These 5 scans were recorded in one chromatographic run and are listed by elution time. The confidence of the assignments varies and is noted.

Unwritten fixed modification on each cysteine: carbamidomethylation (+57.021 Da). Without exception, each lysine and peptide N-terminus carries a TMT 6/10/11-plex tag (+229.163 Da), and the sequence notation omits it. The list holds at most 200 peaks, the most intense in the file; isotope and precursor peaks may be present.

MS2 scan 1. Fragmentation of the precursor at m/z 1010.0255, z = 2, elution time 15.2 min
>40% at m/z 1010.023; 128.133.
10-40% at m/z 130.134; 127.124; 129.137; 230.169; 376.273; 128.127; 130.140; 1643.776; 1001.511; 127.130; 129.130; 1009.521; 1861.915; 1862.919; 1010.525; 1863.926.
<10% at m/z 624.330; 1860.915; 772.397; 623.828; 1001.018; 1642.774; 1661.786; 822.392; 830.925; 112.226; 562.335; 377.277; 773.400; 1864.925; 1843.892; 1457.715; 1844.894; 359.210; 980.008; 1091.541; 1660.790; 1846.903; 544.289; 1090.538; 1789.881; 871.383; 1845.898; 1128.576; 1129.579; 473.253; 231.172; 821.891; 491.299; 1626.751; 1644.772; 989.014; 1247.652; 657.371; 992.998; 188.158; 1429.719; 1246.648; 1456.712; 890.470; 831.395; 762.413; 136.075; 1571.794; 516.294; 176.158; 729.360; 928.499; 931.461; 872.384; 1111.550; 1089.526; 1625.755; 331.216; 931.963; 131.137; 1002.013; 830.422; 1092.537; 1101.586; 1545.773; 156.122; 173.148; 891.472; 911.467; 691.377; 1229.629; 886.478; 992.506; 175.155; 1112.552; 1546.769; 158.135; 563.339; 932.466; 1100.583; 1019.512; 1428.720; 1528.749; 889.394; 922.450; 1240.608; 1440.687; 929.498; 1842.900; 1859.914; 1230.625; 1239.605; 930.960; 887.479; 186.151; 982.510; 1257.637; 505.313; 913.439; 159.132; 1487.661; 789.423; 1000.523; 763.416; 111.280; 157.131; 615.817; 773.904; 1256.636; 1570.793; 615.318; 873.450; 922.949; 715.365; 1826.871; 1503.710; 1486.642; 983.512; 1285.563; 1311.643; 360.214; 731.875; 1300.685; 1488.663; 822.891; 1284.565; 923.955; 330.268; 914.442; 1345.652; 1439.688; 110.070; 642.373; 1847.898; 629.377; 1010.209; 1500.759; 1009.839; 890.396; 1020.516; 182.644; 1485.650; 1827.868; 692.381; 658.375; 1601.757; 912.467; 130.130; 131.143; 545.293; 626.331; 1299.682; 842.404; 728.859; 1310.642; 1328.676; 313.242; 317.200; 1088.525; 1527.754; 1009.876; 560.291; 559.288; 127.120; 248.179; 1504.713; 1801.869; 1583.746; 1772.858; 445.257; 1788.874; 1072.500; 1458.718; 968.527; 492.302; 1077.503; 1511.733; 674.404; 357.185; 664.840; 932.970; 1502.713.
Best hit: ENAIDRAEQAEADK at M+1
Estimated probability: 50%
Lower-ranked matches: ENALDRAEQAEADK at M+1 50%
These differ only by I and L, which have the same mass.
Assignments (top candidate):
| m/z | ion |
|---|---|
| 127.120 | reporter ion |
| 127.124 | reporter ion |
| 127.130 | reporter ion |
| 128.127 | reporter ion |
| 128.133 | reporter ion |
| 129.130 | reporter ion |
| 129.137 | reporter ion |
| 130.130 | reporter ion |
| 130.134 | reporter ion |
| 130.140 | reporter ion |
| 131.137 | reporter ion |
| 131.143 | reporter ion |
| 230.169 | whole tag |
| 231.172 | whole tag iso1 |
| 331.216 | a(1) |
| 357.185 | int. RAE |
| 359.210 | b(1) |
| 360.214 | b(1) iso1 |
| 376.273 | y(1) |
| 377.277 | y(1) iso1 |
| 445.257 | a(2) |
| 473.253 | b(2) |
| 491.299 | y(2) |
| 492.302 | y(2) iso1 |
| 516.294 | a(3) |
| 544.289 | b(3) |
| 545.293 | b(3) iso1 |
| 562.335 | y(3) |
| 563.339 | y(3) iso1 |
| 615.318 | y(9)-NH3 2+ |
| 615.817 | y(9)-NH3 2+ iso1 |
| 623.828 | y(9) 2+ |
| 624.330 | y(9) 2+ iso1 |
| 629.377 | a(4) |
| 657.371 | b(4) |
| 658.375 | b(4) iso1 |
| 691.377 | y(4) |
| 692.381 | y(4) iso1 |
| 728.859 | b(11) 2+ |
| 729.360 | b(11) 2+ iso1 |
| 762.413 | y(5) |
| 763.416 | y(5) iso1 |
| 772.397 | b(5) |
| 773.400 | b(5) iso1 |
| 821.891 | b(13) 2+ |
| 822.392 | b(13) 2+ iso1 |
| 822.891 | b(13) 2+ iso2 |
| 830.422 | y(13) 2+ |
| 830.925 | y(13) 2+ iso1 |
| 873.450 | y(6)-NH3 |
| 890.470 | y(6) |
| 891.472 | y(6) iso1 |
| 911.467 | b(6)-NH3 |
| 912.467 | b(6)-NH3 iso1 |
| 928.499 | b(6) |
| 929.498 | b(6) iso1 |
| 982.510 | b(7)-NH3 |
| 983.512 | b(7)-NH3 iso1 |
| 1000.523 | prec-H2O 2+ |
| 1001.018 | prec-NH3 2+ |
| 1001.511 | y(7)-H2O |
| 1009.521 | prec 2+ |
| 1010.023 | prec 2+ iso1 |
| 1010.525 | prec 2+ iso2 |
| 1019.512 | y(7) |
| 1020.516 | y(7) iso1 |
| 1100.583 | a(8) |
| 1101.586 | a(8) iso1 |
| 1111.550 | b(8)-NH3 |
| 1112.552 | b(8)-NH3 iso1 |
| 1128.576 | b(8) |
| 1129.579 | b(8) iso1 |
| 1229.629 | y(9)-NH3 |
| 1230.625 | y(9)-NH3 iso1 |
| 1239.605 | b(9)-NH3 |
| 1240.608 | b(9)-NH3 iso1 |
| 1246.648 | y(9) |
| 1247.652 | y(9) iso1 |
| 1256.636 | b(9) |
| 1257.637 | b(9) iso1 |
| 1310.642 | b(10)-NH3 |
| 1311.643 | b(10)-NH3 iso1 |
| 1428.720 | a(11) |
| 1429.719 | a(11) iso1 |
| 1439.688 | b(11)-NH3 |
| 1440.687 | b(11)-NH3 iso1 |
| 1456.712 | b(11) |
| 1457.715 | b(11) iso1 |
| 1458.718 | b(11) iso2 |
| 1527.754 | b(12) |
| 1528.749 | b(12) iso1 |
| 1625.755 | b(13)-NH3 |
| 1626.751 | b(13)-NH3 iso1 |
| 1642.774 | b(13) |
| 1643.776 | b(13) iso1 |
| 1644.772 | b(13) iso2 |

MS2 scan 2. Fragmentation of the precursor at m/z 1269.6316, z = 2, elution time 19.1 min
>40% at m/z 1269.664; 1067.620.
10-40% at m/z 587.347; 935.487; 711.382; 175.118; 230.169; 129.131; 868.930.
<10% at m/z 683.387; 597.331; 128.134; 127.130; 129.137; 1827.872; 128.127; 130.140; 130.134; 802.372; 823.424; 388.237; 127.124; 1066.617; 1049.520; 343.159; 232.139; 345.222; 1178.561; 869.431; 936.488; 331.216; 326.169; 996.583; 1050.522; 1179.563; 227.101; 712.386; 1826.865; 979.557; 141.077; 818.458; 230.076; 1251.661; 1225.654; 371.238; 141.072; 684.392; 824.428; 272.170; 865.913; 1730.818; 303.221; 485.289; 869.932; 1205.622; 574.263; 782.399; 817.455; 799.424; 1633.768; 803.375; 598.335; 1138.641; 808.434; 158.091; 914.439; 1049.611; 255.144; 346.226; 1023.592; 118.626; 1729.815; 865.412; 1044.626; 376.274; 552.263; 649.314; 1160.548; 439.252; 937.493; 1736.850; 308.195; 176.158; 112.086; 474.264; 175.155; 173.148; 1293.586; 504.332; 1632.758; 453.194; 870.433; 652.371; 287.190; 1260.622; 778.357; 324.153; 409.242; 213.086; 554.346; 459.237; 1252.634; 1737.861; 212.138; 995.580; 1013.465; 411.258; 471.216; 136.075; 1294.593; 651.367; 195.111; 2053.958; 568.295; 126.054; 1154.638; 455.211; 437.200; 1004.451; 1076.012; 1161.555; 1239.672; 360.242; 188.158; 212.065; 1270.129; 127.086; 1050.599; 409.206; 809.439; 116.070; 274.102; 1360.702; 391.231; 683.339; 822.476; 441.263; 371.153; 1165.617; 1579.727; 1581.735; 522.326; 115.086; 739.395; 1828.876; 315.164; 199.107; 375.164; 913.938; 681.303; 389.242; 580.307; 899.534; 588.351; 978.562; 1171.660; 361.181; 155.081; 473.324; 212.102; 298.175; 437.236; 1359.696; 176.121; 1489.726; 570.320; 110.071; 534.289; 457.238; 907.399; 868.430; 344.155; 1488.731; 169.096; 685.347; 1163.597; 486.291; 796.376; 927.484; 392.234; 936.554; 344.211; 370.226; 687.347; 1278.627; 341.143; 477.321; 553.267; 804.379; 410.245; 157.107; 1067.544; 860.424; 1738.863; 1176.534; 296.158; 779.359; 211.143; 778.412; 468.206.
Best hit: TGPPEPPPLEDEPEPEPEVPR at M+1
Estimated probability: 99%
Monoisotopic mass: 2536.2536 Da | Intensity explained: 40%
Assignments:
| m/z | ion |
|---|---|
| 112.086 | R-NH3 immonium |
| 127.124 | reporter ion |
| 127.130 | reporter ion |
| 128.127 | reporter ion |
| 128.134 | reporter ion |
| 129.131 | reporter ion |
| 129.137 | reporter ion |
| 130.134 | reporter ion |
| 130.140 | reporter ion |
| 157.107 | y(1)-H2O |
| 158.091 | y(1)-NH3 |
| 175.118 | y(1) |
| 176.121 | y(1) iso1 |
| 230.169 | whole tag |
| 255.144 | y(2)-NH3 |
| 272.170 | y(2) |
| 303.221 | a(1) |
| 308.195 | int. PPL |
| 324.153 | int. PPE |
| 326.169 | int. PEV |
| 331.216 | b(1) |
| 360.242 | a(2) |
| 370.226 | b(2)-H2O |
| 371.238 | y(3) |
| 388.237 | b(2) |
| 389.242 | b(2) iso1 |
| 437.236 | int. PPLE |
| 453.194 | int. EPEP |
| 455.211 | int. PLED |
| 485.289 | b(3) |
| 486.291 | b(3) iso1 |
| 534.289 | int. PPPLE |
| 552.263 | int. PPLED |
| 553.267 | int. PPLED iso1 |
| 580.307 | y(5)-NH3 |
| 597.331 | y(5) |
| 598.335 | y(5) iso1 |
| 649.314 | int. PPPLED |
| 681.303 | int. PPLEDE |
| 683.387 | a(5) |
| 684.392 | a(5) iso1 |
| 711.382 | b(5) |
| 712.386 | b(5) iso1 |
| 808.434 | b(6) |
| 809.439 | b(6) iso1 |
| 823.424 | y(7) |
| 824.428 | y(7) iso1 |
| 865.412 | y(15) 2+ |
| 865.913 | y(15) 2+ iso1 |
| 913.938 | y(16) 2+ |
| 914.439 | y(16) 2+ iso1 |
| 1049.520 | y(9) |
| 1050.522 | y(9) iso1 |
| 1160.548 | y(10)-H2O |
| 1161.555 | y(10)-H2O iso1 |
| 1178.561 | y(10) |
| 1179.563 | y(10) iso1 |
| 1260.622 | prec-NH3 2+ |
| 1293.586 | y(11) |
| 1294.593 | y(11) iso1 |
| 1359.696 | b(11) |
| 1360.702 | b(11) iso1 |
| 1488.731 | b(12) |
| 1489.726 | b(12) iso1 |
| 1632.758 | y(14) |
| 1633.768 | y(14) iso1 |
| 1729.815 | y(15) |
| 1730.818 | y(15) iso1 |
| 1826.865 | y(16) |
| 1827.872 | y(16) iso1 |
| 1828.876 | y(16) iso2 |

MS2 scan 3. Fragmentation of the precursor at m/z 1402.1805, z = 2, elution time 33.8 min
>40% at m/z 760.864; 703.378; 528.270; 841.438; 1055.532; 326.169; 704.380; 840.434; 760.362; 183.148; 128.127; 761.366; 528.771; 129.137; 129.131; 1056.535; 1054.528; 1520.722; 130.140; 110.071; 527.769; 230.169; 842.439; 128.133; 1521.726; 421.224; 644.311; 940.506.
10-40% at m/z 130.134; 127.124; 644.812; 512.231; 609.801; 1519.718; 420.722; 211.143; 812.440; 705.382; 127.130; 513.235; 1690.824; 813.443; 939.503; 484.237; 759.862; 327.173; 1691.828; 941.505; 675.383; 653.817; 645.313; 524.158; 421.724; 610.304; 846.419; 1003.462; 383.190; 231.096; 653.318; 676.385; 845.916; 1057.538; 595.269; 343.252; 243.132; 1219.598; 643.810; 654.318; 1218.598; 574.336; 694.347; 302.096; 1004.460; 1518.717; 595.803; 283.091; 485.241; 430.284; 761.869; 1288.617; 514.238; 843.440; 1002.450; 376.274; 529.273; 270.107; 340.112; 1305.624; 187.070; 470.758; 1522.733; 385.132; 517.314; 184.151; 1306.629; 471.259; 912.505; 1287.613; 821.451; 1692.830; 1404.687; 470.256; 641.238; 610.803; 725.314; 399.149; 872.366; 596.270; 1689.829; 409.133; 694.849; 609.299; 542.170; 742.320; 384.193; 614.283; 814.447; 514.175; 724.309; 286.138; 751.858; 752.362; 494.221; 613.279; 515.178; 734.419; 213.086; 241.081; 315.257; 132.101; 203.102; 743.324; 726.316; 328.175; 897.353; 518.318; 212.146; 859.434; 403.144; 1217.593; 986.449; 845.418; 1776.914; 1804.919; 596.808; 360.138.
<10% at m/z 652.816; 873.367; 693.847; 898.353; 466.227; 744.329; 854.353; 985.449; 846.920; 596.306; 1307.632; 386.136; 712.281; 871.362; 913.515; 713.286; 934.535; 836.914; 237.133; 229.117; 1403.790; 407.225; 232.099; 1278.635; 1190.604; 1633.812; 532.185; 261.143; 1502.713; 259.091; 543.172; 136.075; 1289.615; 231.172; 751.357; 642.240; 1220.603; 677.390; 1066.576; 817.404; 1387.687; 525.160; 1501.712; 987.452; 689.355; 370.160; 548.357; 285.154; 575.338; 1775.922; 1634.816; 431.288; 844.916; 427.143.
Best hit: LSSGEHVDYSVDIGIPLDGETEEL
Estimated probability: 99%
Monoisotopic mass: 2802.3650 Da | Intensity explained: 28%
Assignments:
| m/z | ion |
|---|---|
| 110.071 | H immonium |
| 127.124 | reporter ion |
| 127.130 | reporter ion |
| 128.127 | reporter ion |
| 128.133 | reporter ion |
| 129.131 | reporter ion |
| 129.137 | reporter ion |
| 130.134 | reporter ion |
| 130.140 | reporter ion |
| 132.101 | y(1) |
| 136.075 | Y immonium |
| 230.169 | whole tag |
| 231.172 | whole tag iso1 |
| 243.132 | y(2)-H2O |
| 261.143 | y(2) |
| 315.257 | a(1) |
| 343.252 | b(1) |
| 430.284 | b(2) |
| 431.288 | b(2) iso1 |
| 517.314 | b(3) |
| 518.318 | b(3) iso1 |
| 574.336 | b(4) |
| 575.338 | b(4) iso1 |
| 675.383 | a(5) |
| 676.385 | a(5) iso1 |
| 677.390 | a(5) iso2 |
| 703.378 | b(5) |
| 704.380 | b(5) iso1 |
| 705.382 | b(5) iso2 |
| 759.862 | b(12) 2+ |
| 812.440 | a(6) |
| 813.443 | a(6) iso1 |
| 814.447 | a(6) iso2 |
| 840.434 | b(6) |
| 844.916 | b(14) 2+ |
| 845.418 | b(14) 2+ iso1 |
| 939.503 | b(7) |
| 1002.450 | y(9) |
| 1054.528 | b(8) |
| 1217.593 | b(9) |
| 1518.717 | b(12) |

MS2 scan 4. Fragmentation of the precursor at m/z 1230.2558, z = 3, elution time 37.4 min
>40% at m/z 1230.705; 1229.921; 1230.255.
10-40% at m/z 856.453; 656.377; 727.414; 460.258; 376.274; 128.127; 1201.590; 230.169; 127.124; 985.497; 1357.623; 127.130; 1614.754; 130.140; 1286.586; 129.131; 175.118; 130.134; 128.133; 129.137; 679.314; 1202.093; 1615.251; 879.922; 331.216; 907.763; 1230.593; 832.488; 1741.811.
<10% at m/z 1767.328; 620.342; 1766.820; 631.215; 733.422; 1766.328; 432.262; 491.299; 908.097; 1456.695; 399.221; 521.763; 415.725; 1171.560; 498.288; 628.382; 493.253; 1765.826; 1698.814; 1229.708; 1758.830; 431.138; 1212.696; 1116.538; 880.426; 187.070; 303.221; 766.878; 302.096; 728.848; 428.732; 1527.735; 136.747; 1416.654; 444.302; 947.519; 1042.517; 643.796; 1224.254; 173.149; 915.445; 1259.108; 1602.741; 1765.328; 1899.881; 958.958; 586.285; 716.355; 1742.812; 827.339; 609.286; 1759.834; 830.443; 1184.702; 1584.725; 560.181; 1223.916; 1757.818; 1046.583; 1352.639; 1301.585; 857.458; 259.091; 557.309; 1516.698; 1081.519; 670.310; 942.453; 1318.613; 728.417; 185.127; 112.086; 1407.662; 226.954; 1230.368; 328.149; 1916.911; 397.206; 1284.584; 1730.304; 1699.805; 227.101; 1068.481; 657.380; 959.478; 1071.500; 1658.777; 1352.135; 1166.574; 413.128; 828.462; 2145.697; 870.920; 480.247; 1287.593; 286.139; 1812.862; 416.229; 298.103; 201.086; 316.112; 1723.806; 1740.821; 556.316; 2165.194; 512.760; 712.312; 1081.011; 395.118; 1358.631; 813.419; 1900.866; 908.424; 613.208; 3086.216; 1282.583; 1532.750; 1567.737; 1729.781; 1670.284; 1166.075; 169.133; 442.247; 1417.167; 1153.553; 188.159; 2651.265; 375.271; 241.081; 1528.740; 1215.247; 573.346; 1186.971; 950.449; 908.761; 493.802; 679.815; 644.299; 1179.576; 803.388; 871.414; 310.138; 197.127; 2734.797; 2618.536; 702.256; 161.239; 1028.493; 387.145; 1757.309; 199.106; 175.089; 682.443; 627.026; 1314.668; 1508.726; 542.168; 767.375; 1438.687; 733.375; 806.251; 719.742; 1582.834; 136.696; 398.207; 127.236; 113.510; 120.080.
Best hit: TEPVAEEGEDAVAMLSAPETLTEEEQEELRR at M+1
Estimated probability: 99%
Monoisotopic mass: 3686.7672 Da | Intensity explained: 64%
Assignments:
| m/z | ion |
|---|---|
| 112.086 | R-NH3 immonium |
| 127.124 | reporter ion |
| 127.130 | reporter ion |
| 128.127 | reporter ion |
| 128.133 | reporter ion |
| 129.131 | reporter ion |
| 129.137 | reporter ion |
| 130.134 | reporter ion |
| 130.140 | reporter ion |
| 169.133 | int. PV-CO |
| 175.118 | y(1) |
| 187.070 | int. EG |
| 197.127 | int. PV |
| 199.106 | int. EP-CO |
| 201.086 | int. AE |
| 227.101 | int. EP |
| 230.169 | whole tag |
| 241.081 | int. EE-H2O |
| 259.091 | int. EE |
| 286.139 | int. DAV |
| 298.103 | int. EEG-H2O |
| 302.096 | int. GED |
| 303.221 | a(1) |
| 310.138 | int. PET-H2O |
| 316.112 | int. EEG |
| 328.149 | int. PET |
| 331.216 | b(1) |
| 397.206 | int. EPVA |
| 398.207 | int. EPVA iso1 |
| 415.725 | y(6) 2+ |
| 416.229 | y(6) 2+ iso1 |
| 431.138 | int. EGED |
| 432.262 | a(2) |
| 442.247 | b(2)-H2O |
| 444.302 | y(3) |
| 460.258 | b(2) |
| 480.247 | y(7) 2+ |
| 556.316 | y(4)-NH3 |
| 557.309 | b(3) |
| 573.346 | y(4) |
| 609.286 | y(9) 2+ |
| 628.382 | a(4) |
| 656.377 | b(4) |
| 657.380 | b(4) iso1 |
| 716.355 | y(11) 2+ |
| 727.414 | b(5) |
| 728.417 | b(5) iso1 |
| 766.878 | y(12) 2+ |
| 767.375 | y(12) 2+ iso1 |
| 813.419 | y(6)-NH3 |
| 828.462 | a(6) |
| 830.443 | y(6) |
| 856.453 | b(6) |
| 857.458 | b(6) iso1 |
| 870.920 | y(14)-H2O 2+ |
| 871.414 | y(14)-H2O 2+ iso1 |
| 879.922 | y(14) 2+ |
| 880.426 | y(14) 2+ iso1 |
| 915.445 | y(15) 2+ |
| 942.453 | y(7)-NH3 |
| 950.449 | y(16)-NH3 2+ |
| 958.958 | y(16) 2+ |
| 959.478 | y(7) |
| 985.497 | b(7) |
| 1042.517 | b(8) |
| 1071.500 | y(8)-NH3 |
| 1081.011 | y(18) 2+ |
| 1081.519 | y(18) 2+ iso1 |
| 1116.538 | y(19) 2+ |
| 1153.553 | b(9)-H2O |
| 1166.075 | y(20) 2+ |
| 1166.574 | y(20) 2+ iso1 |
| 1171.560 | b(9) |
| 1201.590 | y(21) 2+ |
| 1202.093 | y(21) 2+ iso1 |
| 1223.916 | prec-H2O 3+ |
| 1224.254 | prec-H2O 3+ iso1 |
| 1229.921 | prec 3+ |
| 1230.255 | prec 3+ iso1 |
| 1230.593 | prec 3+ iso2 |
| 1259.108 | y(22) 2+ |
| 1286.586 | b(10) |
| 1287.593 | b(10) iso1 |
| 1301.585 | y(10)-NH3 |
| 1318.613 | y(10) |
| 1352.135 | y(24) 2+ |
| 1352.639 | y(24) 2+ iso1 |
| 1357.623 | b(11) |
| 1358.631 | b(11) iso1 |
| 1407.662 | y(25)-H2O 2+ |
| 1416.654 | y(25) 2+ |
| 1417.167 | y(25) 2+ iso1 |
| 1438.687 | b(12)-H2O |
| 1456.695 | b(12) |
| 1516.698 | y(27) 2+ |
| 1527.735 | b(13) |
| 1528.740 | b(13) iso1 |
| 1532.750 | y(12) |
| 1614.754 | y(29) 2+ |
| 1615.251 | y(29) 2+ iso1 |
| 1658.777 | b(14) |
| 1670.284 | y(30)-H2O 2+ |
| 1740.821 | y(14)-H2O |
| 1741.811 | y(14)-NH3 |
| 1742.812 | y(14)-NH3 iso1 |
| 1758.830 | y(14) |
| 1759.834 | y(14) iso1 |
| 1812.862 | y(15)-NH3 |
| 1899.881 | y(16)-NH3 |
| 1916.911 | y(16) |

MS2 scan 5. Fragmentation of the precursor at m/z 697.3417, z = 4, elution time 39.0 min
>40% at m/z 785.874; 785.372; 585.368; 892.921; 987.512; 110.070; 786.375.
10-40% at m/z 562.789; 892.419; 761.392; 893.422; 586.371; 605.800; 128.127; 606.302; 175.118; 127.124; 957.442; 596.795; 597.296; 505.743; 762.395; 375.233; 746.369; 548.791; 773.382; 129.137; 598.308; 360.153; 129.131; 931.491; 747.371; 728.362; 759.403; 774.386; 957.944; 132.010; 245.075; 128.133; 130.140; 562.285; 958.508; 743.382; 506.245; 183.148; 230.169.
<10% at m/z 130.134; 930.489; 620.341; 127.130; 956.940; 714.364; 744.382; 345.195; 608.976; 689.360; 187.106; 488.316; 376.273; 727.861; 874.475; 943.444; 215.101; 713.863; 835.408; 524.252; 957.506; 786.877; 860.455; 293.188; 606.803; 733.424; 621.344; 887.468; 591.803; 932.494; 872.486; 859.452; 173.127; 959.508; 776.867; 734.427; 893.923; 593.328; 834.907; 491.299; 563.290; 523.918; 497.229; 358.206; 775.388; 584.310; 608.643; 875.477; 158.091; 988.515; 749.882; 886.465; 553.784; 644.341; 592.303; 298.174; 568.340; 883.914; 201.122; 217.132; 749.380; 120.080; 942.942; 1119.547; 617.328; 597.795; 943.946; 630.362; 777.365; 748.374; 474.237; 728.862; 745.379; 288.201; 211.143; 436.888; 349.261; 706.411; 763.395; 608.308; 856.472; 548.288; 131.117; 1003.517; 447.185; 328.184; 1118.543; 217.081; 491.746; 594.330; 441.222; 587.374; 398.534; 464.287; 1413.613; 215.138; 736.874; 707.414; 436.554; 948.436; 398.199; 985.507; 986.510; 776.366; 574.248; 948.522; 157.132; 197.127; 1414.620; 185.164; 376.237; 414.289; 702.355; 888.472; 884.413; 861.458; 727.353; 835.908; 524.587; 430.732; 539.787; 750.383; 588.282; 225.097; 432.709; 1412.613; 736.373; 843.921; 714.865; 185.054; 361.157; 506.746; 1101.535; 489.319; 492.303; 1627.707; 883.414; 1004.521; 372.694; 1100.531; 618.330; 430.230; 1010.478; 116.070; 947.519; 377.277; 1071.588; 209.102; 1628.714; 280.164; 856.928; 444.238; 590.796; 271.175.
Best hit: none found

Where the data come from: They suggest casein labelled with tandem mass tags (TMT) and measured in four runs, possibly as a method or standard test. Digest: trypsin. The data were collected using HCD fragmentation.